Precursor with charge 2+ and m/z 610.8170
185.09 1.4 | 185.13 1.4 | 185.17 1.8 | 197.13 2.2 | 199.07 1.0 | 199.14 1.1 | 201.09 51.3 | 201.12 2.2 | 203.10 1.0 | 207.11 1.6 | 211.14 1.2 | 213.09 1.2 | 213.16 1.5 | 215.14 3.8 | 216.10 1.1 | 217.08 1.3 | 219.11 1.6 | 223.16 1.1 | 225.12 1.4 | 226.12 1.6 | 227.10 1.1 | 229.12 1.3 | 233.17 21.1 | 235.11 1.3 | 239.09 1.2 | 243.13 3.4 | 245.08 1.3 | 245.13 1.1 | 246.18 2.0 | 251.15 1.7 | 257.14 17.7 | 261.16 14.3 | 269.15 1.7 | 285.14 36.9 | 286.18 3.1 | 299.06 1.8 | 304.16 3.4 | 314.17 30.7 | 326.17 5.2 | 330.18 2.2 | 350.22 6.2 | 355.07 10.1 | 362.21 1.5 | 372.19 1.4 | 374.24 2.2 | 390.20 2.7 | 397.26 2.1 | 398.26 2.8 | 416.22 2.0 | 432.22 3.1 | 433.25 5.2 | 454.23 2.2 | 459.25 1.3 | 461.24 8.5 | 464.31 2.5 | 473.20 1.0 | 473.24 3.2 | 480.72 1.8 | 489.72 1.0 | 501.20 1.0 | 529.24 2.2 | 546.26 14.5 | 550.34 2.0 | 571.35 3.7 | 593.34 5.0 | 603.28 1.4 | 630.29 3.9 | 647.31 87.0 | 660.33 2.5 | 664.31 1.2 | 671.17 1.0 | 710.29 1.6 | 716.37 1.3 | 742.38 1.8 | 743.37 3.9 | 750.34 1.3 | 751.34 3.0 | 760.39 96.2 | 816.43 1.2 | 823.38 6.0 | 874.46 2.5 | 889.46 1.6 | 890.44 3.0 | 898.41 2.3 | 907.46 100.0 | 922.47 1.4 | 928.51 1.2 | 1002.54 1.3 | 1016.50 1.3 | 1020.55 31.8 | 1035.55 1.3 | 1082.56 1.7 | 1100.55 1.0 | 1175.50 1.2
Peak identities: 304.16 (y(2) +ER), 432.22 (y(3) +Q), 546.26 (y(4) +N), 647.31 (y(5) +T), 760.39 (y(6) +I), 907.46 (y(7) +F), 454.23 (y(7)²⁺), 1020.55 (y(8) +L), 201.09 (b(2) +AE), 314.17 (b(3) +L), 461.24 (b(4) +F), 529.24 (y(4)-NH3), 630.29 (y(5)-NH3), 742.38 (y(6)-H2O), 743.37 (y(6)-NH3), 372.19 (y(6)-NH3²⁺), 889.46 (y(7)-H2O), 890.44 (y(7)-NH3), 1002.54 (y(8)-H2O), 286.18 (a(3)), 433.25 (a(4)), 197.13 (int. IT-H2O), 215.14 (int. IT), 216.10 (int. TN), 225.12 (int. EL-H2O), 233.17 (int. LF-CO), 243.13 (int. EL), 261.16 (int. LF), 362.21 (int. FIT), 374.24 (int. LFI), 390.20 (int. ELF)
Sequence: AELFITNQER
Match confidence: high
Next best: n/a
Modified residues: none; Molecular formula: C53H85N15O18; Monoisotopic mass: 1219.6197 Da; Error: -0.2 ppm; Intensity explained: 74%; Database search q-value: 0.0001; Taxon: Saccharomyces cerevisiae; Measured neutral mass: 1219.619 Da; Residues the ladder does not order: A1-E2, E9-R10

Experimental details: This one is from Saccharomyces cerevisiae. The digesting enzyme was trypsin. Analysis was carried out on Orbitrap Fusion Lumos. Note that fragments of known charge are reported as if singly charged.